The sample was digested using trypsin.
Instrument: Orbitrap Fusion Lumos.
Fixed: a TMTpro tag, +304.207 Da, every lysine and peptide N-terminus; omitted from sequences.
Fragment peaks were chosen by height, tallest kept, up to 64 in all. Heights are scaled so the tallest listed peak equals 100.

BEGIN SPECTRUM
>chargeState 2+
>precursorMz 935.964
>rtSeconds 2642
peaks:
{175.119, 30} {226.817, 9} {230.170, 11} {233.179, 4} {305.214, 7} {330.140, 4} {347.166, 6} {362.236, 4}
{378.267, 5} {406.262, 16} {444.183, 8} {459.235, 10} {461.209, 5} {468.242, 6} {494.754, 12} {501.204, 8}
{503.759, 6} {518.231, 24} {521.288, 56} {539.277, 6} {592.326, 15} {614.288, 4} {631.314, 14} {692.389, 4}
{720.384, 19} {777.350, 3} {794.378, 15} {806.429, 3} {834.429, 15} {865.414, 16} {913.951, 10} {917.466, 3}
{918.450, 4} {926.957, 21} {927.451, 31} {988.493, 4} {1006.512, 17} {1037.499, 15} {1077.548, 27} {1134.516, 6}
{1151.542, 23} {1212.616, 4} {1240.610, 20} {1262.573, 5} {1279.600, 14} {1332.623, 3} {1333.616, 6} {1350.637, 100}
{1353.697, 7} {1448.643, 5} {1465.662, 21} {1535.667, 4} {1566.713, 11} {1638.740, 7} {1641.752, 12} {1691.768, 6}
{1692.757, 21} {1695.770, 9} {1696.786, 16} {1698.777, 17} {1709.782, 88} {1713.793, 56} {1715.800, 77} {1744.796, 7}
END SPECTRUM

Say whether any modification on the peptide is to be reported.
The answer is no.

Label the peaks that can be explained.
- y1, 175.119
- y3, 347.166
- y4, 461.209
- y5, 518.231
- y6, 631.314
- y7, 794.378
- y8, 865.414
- y10, 1037.499
- y11, 1151.542
- y12, 1279.600
- y13, 1350.637
- y14, 1465.662
- b1, 406.262
- b2, 521.288
- b3, 592.326
- b4, 720.384
- b5, 834.429
- b7, 1006.512
- b8, 1077.548
- b9, 1240.610
- b10, 1353.697
- y3-NH3, 330.140
- y4-NH3, 444.183
- y5-NH3, 501.204
- y6-NH3, 614.288
- y7-NH3, 777.350
- y11-NH3, 1134.516
- y12-NH3, 1262.573
- y13-H2O, 1332.623
- y13-NH3, 1333.616
- y14-NH3, 1448.643
- b6-H2O, 917.466
- b6-NH3, 918.450
- b7-H2O, 988.493
- a1, 378.267
- a4, 692.389
- a5, 806.429
- a9, 1212.616
- parent-H2O++, 926.957
- parent-NH3++, 927.451
- intact tag, 305.214

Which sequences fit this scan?
TDAQNTAAYIGNGDR (99%)

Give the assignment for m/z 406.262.
m/z 406.262 is assigned as b1, that is, the first residue (T), charge 1+.

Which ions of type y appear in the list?
y1, y3, y4, y5, y6, y7, y8, y10, y11, y12, y13 and y14.